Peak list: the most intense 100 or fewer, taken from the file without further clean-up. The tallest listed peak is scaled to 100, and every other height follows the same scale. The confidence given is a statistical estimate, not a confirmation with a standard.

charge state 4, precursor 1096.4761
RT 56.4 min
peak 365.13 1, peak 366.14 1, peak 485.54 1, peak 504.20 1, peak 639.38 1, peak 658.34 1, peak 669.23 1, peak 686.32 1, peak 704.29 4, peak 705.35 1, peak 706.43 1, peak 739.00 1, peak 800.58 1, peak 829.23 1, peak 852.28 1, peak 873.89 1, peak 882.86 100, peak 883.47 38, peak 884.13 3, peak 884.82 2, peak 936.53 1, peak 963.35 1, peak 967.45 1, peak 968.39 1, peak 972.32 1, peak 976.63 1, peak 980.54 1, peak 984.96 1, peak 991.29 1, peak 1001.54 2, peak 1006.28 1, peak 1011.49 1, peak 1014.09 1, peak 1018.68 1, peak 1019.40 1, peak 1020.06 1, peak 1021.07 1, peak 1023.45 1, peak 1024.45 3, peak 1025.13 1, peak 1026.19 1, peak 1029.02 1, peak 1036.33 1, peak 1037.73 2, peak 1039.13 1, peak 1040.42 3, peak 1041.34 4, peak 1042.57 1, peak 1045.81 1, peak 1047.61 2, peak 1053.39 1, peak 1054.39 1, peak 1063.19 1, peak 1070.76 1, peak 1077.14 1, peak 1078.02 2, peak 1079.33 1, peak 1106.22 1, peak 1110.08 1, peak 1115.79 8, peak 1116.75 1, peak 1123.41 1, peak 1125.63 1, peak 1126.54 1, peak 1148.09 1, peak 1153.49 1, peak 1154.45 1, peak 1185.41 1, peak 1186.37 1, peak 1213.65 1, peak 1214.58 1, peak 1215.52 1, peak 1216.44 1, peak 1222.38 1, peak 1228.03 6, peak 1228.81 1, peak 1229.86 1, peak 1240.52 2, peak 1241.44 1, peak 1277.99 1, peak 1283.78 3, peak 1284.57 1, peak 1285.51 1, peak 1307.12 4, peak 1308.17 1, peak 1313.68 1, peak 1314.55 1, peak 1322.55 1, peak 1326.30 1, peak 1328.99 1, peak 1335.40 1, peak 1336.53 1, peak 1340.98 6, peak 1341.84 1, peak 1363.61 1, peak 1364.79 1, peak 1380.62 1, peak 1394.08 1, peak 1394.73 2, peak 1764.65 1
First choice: SC[Carbamidomethyl]VNKDPC[Carbamidomethyl]HGVTC[Carbamidomethyl]RPQETC[Carbamidomethyl]KEQGGQGVC[Carbamidomethyl]LPNYEATC[Carbamidomethyl]W (tentative)
Fragment annotation:
ion	m/z
b6	704.29
b6+i	705.35
b27(3+)	1024.45
y8	1040.42

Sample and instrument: The sample was sourced from Homo sapiens. Sample details: method: Orbitrap Fusion Lumos, chymotrypsin digest, CID. The sample was digested using chymotrypsin. Fragmented by CID. Low-resolution MS/MS; allow 0.5 m/z on fragment masses.